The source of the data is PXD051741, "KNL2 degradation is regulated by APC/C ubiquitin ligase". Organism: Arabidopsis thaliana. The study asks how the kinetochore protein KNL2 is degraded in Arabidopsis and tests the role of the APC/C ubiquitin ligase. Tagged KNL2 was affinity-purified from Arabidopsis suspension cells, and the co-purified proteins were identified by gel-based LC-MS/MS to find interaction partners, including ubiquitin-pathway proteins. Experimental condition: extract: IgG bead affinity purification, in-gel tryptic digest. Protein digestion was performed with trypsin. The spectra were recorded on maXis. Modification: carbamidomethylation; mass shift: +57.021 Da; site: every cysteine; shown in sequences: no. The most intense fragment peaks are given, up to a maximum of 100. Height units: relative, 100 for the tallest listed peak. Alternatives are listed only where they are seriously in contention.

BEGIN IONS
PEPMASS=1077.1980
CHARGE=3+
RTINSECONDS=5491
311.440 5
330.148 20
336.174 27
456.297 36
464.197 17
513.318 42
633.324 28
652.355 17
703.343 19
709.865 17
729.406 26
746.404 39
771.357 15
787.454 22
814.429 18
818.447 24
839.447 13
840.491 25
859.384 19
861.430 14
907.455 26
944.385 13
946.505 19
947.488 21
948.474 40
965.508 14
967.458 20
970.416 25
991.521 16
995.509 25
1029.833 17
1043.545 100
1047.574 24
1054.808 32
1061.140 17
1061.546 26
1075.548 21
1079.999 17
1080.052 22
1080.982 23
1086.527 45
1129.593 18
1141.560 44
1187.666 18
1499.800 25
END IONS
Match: TVVDAFLDSLPLM[Oxidation]FQDNFNVESAFGPALR (0.90)
Molecular formula: C147H221N35O45S
Mass error: -2.5 ppm
Bond coverage: 8 of 28
Neutral mass: 3228.572 Da
Residues the ladder does not order: T1-F6, P11-V20, S22-F24, G25-R29
Annotated peaks: 513.318 [y5]; 633.324 [b6]; 746.404 [b7]; 818.447 [y8]; 861.430 [b8]; 947.488 [y9]; 1043.545 [b10-H2O]; 1061.546 [b10]; 1141.560 [y20++]